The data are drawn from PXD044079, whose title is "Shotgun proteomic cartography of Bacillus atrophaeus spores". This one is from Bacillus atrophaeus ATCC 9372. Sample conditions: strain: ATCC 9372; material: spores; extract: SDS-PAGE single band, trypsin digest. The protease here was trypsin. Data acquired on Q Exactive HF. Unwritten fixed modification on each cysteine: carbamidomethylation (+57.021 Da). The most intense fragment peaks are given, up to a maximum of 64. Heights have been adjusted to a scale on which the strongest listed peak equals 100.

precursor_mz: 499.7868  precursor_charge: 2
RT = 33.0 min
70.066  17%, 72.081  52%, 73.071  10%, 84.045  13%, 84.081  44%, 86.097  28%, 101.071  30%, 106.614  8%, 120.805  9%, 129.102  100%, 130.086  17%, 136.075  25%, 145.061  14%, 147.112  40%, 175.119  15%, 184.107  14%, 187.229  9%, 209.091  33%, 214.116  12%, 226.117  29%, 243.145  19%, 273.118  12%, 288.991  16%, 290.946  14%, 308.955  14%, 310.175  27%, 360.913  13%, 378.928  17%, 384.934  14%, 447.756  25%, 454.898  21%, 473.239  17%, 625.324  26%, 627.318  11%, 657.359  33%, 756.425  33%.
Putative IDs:
* NKVALYYK, probability 99%
Calculated monoisotopic mass: 997.5597 Da; Precursor mass error: -0.6 ppm; Source protein: acetate--CoA ligase (BATR1942_12650, A0ABM5M020); Organism: Bacillus atrophaeus; Observed mass: 997.559 Da
Fragment matches:
72.081	imm(V)
84.081	imm(K-NH3)
86.097	imm(L/I)
129.102	y1-H2O
130.086	y1-NH3
136.075	imm(Y)
147.112	y1
226.117	b2-NH3
243.145	b2
310.175	y2
473.239	y3
657.359	y5
756.425	y6